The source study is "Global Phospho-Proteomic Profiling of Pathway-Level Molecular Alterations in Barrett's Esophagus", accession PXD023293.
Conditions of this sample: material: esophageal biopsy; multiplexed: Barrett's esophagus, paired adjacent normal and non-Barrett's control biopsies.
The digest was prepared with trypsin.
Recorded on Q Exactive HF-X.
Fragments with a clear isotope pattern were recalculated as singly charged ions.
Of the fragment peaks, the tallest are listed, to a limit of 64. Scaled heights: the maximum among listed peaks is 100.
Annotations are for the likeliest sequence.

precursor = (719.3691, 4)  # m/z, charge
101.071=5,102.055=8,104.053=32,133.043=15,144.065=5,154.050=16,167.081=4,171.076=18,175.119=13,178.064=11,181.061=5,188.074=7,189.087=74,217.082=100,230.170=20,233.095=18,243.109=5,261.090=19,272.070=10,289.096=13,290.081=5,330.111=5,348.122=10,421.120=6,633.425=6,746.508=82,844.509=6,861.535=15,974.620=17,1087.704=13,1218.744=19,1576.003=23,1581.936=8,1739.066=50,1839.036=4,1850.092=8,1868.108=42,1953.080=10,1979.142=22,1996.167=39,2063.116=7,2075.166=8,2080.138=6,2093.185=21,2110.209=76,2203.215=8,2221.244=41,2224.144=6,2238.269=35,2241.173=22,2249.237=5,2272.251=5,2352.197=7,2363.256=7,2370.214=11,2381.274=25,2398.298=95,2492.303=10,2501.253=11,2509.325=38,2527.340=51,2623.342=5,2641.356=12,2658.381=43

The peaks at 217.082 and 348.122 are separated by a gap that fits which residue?
The separation is 131.040, consistent with methionine (M) at residue mass 131.040.

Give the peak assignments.
y1 +R 175.12; y3 +K(tmt)T 633.43; y4 +I 746.51; y5 +D 861.54; y6 +L 974.62; y7 +L 1087.70; y8 +M 1218.74; y9 +K(tmt) 1576.00; y10 +Y 1739.07; y11 +E 1868.11; y12 +Q 1996.17; y13 +N 2110.21; y14 +Q 2238.27; y15 +C(cam) 2398.30; y16 +E 2527.34; y17 +M 2658.38; b2 +SE 217.08; b3 +M 348.12; y5-17 844.51; y11-18 1850.09; y12-17 1979.14; y13-17 2093.19; y14-17 2221.24; y15-17 2381.27; y16-18 2509.33; y17-17 2641.36; b3-18 330.11; a2 189.09; internal EM-28 233.10; internal QN 243.11; internal EM 261.09; internal EC(cam)-18 272.07; internal C(cam)Q 289.10; internal EC(cam) 290.08; internal MEC(cam) 421.12; immonium Q 101.07; immonium E 102.06; immonium M 104.05; immonium C(cam) 133.04; cleaved tag 230.17

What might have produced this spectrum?
SEMEC(cam)QNQEYK(tmt)MLLDIK(tmt)TR, very high

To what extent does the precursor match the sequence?
m/z calculated: 719.3696. Resulting error: -0.6 ppm.

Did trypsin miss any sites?
missed=2; after K11 and K17.

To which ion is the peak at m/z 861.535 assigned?
m/z 861.535: y5, the last 5 residues (DIKTR), charge 1+.